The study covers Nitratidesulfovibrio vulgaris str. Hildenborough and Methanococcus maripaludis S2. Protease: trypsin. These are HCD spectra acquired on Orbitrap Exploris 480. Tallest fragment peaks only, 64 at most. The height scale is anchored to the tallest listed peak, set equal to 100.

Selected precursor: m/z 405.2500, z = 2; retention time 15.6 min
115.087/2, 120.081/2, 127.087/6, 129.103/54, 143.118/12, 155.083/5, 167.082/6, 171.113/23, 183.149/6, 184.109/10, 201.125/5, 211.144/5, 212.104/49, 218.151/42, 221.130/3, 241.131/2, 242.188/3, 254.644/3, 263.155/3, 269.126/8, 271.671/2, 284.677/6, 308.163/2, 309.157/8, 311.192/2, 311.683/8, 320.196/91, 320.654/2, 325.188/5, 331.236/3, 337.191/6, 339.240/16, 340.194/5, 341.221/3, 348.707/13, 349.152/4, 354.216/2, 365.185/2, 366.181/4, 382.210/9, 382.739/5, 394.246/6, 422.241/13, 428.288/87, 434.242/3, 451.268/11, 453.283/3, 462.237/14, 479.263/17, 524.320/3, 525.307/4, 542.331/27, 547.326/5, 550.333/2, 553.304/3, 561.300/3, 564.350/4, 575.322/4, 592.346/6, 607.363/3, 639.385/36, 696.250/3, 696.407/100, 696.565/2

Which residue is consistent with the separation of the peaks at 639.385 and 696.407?
With a residue mass of 57.021, glycine (G) matches the gap of 57.022.

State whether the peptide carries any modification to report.
The answer is no.

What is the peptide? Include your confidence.
1. LGPNPIKA, probability 99%

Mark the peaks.
218.151 -> y2+ | 331.236 -> y3+ | 428.288 -> y4+ | 542.331 -> y5+ | 271.671 -> y5++ | 639.385 -> y6+ | 320.196 -> y6++ | 696.407 -> y7+ | 348.707 -> y7++ | 171.113 -> b2+ | 382.210 -> b4+ | 479.263 -> b5+ | 592.346 -> b6+ | 201.125 -> y2-NH3+ | 525.307 -> y5-NH3+ | 263.155 -> y5-NH3++ | 311.683 -> y6-NH3++ | 340.194 -> y7-NH3++ | 365.185 -> b4-NH3+ | 462.237 -> b5-NH3+ | 575.322 -> b6-NH3+ | 143.118 -> a2+ | 354.216 -> a4+ | 451.268 -> a5+ | 564.350 -> a6+ | 127.087 -> int GP-CO | 155.083 -> int GP | 183.149 -> int PI-CO | 184.109 -> int PN-CO | 211.144 -> int PI | 212.104 -> int PN | 242.188 -> int IK | 269.126 -> int GPN | 309.157 -> int PNP | 325.188 -> int NPI | 339.240 -> int PIK | 366.181 -> int GPNP | 422.241 -> int PNPI | 453.283 -> int NPIK | 550.333 -> int PNPIK